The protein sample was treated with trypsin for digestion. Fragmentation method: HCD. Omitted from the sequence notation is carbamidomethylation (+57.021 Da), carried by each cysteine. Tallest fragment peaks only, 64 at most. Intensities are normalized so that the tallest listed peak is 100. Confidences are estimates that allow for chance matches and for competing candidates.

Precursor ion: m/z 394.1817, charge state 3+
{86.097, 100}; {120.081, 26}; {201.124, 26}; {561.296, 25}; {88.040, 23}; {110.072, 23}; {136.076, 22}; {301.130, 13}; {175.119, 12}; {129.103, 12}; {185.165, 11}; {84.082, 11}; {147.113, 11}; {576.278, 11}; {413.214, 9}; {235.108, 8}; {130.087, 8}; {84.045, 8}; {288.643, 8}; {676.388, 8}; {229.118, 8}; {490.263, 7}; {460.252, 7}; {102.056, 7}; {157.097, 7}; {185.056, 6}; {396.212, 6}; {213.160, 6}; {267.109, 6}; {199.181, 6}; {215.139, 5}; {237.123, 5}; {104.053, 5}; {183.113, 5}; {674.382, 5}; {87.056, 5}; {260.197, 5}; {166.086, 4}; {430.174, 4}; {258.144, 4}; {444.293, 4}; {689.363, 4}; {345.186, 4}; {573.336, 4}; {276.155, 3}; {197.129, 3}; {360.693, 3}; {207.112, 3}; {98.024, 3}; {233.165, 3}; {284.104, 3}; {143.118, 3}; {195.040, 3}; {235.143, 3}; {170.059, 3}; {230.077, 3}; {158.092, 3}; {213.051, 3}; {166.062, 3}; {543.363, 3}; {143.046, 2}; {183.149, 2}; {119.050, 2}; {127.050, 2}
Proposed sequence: DNDFIYHEK
How sure: 99%
Other candidates: none
Molecular formula: C53H73N13O18; Theoretical neutral mass: 1179.5197 Da; Matched intensity: 59%; Bond coverage: 6 of 8; Neutral mass: 1179.523 Da; Order not fixed by the main ion series: D1-N2, D3-F4
Peak assignments:
y1: 147.113
y2: 276.155
y3: 413.214
y3 2+: 207.112
y4: 576.278
y4 2+: 288.643
y5: 689.363
y5 2+: 345.186
b2: 230.077
y1-H2O: 129.103
y1-NH3: 130.087
y2-H2O: 258.144
b2-NH3: 213.051
a1: 88.040
internal-HE: 267.109
internal-YH: 301.130
internal-YHE: 430.174
imm(E-H2O): 84.045
imm(K-NH3): 84.082
imm(L/I): 86.097
imm(N): 87.056
imm(E): 102.056
imm(H): 110.072
imm(F): 120.081
imm(Y): 136.076